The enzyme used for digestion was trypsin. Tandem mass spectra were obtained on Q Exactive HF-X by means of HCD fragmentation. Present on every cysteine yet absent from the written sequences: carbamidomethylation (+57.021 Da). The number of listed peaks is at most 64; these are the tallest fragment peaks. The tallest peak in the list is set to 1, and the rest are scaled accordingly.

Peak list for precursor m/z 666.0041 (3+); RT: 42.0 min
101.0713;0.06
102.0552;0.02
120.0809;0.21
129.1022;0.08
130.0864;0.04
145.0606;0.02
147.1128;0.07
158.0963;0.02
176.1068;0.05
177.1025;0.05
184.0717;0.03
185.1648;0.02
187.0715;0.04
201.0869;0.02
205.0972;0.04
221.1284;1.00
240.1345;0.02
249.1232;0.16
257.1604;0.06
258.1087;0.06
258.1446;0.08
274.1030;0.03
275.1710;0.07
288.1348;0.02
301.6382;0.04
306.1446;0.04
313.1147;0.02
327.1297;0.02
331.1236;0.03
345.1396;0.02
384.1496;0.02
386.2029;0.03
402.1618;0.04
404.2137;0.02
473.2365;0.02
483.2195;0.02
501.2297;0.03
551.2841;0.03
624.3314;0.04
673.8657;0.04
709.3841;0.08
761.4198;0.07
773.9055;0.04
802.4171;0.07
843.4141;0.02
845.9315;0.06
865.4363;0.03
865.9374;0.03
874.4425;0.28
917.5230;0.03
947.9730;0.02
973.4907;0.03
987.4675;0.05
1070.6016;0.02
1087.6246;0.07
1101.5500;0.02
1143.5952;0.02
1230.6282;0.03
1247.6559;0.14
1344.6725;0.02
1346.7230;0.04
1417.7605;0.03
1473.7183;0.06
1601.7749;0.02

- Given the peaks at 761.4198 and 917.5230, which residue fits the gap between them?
  That is a gap of 156.1032, so it matches arginine (R) (residue mass 156.1011).

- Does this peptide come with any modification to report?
  The answer is no.

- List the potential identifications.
  TFGSGEAVCGLRPLFEQK 99%

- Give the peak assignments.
  101.0713: Q immonium, 102.0552: E immonium, 120.0809: F immonium, 129.1022: y1-H2O, 130.0864: y1-NH3, 145.0606: int GS, 147.1128: y1, 177.1025: int FG-CO, 187.0715: int GE, 201.0869: int EA, 205.0972: int FG, 221.1284: a2, 249.1232: b2, 257.1604: y2-H2O, 258.1087: int EQ, 258.1446: y2-NH3, 274.1030: int SGE, 275.1710: y2, 288.1348: b3-H2O, 306.1446: b3, 331.1236: int GSGE, 345.1396: int SGEA, 386.2029: y3-H2O, 404.2137: y3, 551.2841: y4, 624.3314: y10 2+, 673.8657: y11 2+, 709.3841: y12 2+, 761.4198: y6, 773.9055: y13 2+, 802.4171: y14 2+, 845.9315: y15 2+, 865.4363: y16-H2O 2+, 865.9374: y16-NH3 2+, 874.4425: y16 2+, 917.5230: y7, 947.9730: y17 2+, 1070.6016: y9-NH3, 1087.6246: y9, 1230.6282: y10-NH3, 1247.6559: y10, 1346.7230: y11, 1417.7605: y12

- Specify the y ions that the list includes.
  y1, y2, y3, y4, y6, y7, y9, y10, y11, y12, y13, y14, y15, y16 and y17.

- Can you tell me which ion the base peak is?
  At m/z 221.1284 the ion is a2, which denotes the first 2 residues (TF), charge 1+, minus CO.